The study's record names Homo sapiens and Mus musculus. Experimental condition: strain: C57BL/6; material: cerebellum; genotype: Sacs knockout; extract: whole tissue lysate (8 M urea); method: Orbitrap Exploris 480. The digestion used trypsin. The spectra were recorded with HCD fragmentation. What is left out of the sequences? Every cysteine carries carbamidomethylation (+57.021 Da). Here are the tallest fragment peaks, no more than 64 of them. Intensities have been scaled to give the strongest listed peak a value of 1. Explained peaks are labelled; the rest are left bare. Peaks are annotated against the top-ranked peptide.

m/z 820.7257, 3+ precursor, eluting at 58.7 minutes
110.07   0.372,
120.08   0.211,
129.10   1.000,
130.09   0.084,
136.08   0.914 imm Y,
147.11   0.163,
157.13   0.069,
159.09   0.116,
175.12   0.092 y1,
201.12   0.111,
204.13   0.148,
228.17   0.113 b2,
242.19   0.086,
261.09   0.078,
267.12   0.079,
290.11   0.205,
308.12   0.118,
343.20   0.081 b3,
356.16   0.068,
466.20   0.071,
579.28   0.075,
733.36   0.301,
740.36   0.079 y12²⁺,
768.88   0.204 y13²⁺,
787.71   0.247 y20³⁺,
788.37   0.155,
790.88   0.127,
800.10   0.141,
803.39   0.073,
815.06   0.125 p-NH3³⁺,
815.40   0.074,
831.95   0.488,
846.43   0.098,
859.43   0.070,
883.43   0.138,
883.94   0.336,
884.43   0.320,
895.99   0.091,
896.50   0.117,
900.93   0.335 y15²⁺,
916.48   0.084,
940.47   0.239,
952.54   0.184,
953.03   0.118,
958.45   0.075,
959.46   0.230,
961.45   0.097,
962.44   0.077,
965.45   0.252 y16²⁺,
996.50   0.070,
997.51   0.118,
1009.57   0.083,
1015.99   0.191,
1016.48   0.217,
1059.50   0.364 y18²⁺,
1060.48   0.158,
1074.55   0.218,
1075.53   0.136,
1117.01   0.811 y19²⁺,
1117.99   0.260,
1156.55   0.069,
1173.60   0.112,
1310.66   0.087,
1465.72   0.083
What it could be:
#1 VKDSTEYTGPESYVAEMIRER (good)
Modified residues: none; Elemental formula: C105H166N28O38S; Theoretical neutral mass: 2459.1639 Da; Cleavages seen: 8 of 20; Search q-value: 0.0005; Measured neutral mass: 2459.155 Da
Probable second peptide in the scan: GSYMEVEDNRSQVETEDLILKPGVVHVIDIDRGEEK, charge 5, m/z 820.61; its peaks: y1 = 147.11, b3 = 308.12, y7 = 846.43, y8 = 961.45, y9 = 1074.55, y11 = 1310.66